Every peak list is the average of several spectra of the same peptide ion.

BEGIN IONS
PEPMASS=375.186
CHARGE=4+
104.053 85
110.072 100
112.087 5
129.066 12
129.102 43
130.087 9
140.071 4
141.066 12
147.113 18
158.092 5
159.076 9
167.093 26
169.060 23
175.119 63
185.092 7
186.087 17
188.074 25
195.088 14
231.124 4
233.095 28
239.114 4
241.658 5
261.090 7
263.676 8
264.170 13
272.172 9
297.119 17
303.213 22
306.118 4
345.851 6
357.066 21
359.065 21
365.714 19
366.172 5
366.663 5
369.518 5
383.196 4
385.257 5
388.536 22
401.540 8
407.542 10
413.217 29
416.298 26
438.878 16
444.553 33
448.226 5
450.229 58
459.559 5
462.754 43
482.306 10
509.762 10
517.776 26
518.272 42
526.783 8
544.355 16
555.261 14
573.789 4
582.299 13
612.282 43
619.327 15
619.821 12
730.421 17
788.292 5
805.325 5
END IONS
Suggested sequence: MEGQQH(cam)GEQLKR
Certainty: 95%
Monoisotopic mass: 1496.7154 Da; Cleavages seen: 8 of 11; Protein match: Aromatic amino acid transport protein AroP (aroP, P15993); Location: 2-13; Organism: Escherichia coli
Peak identities: 110.072 immonium H; 104.053 immonium M; 175.119 y1; 462.754 y7++; 518.272 y8-NH3++; 413.217 y10+++; 233.095 a2; 416.298 y3; 517.776 y8-H2O++; 303.213 y2; 365.714 y6++; 730.421 y6; 186.087 internal GQ; 544.355 y4; 619.327 y10++; 582.299 y9-NH3++; 264.170 y4-NH3++; 619.821 y10++ isotope; 526.783 y8++; 261.090 b2; 112.087 immonium R-NH3; 158.092 y1-NH3

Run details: Taxonomy: Escherichia coli. MS2 fragmentation method: HCD.